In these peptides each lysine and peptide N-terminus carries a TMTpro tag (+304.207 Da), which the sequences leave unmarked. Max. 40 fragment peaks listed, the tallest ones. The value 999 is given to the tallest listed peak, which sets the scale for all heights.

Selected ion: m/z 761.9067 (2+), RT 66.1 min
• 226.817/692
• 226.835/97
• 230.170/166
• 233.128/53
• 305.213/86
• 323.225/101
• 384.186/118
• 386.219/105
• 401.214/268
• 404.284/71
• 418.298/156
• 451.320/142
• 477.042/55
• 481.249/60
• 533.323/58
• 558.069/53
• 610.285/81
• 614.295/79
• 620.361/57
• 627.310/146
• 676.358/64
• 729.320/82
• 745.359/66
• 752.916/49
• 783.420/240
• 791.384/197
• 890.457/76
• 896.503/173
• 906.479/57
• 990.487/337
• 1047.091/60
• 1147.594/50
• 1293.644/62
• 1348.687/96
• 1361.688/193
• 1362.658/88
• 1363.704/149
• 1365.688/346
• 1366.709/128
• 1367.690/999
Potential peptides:
1. LDSYIPEPER 99%
PTMs: only the fixed ones
Elemental formula: C62[13C]7H108N14[15N]2O22
Theoretical neutral mass: 1521.8000 Da
Mass error: -0.7 ppm
Explained intensity: 30%
Cleavages seen: 7 of 9
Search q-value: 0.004
Cleavage: one end was not made by the enzyme
Residues the ladder does not order: P6-E7, P8-E9
Peak identities: 990.487 (y8) | 401.214 (y3) | 783.420 (b4) | 896.503 (b5) | 418.298 (b1) | 627.310 (y5) | 384.186 (y3-17) | 1348.687 (b9) | 305.213 (cleaved tag) | 610.285 (y5-17) | 533.323 (b2) | 620.361 (b3)

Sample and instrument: Protease used: trypsin. Mass spectrometer: Orbitrap Fusion Lumos.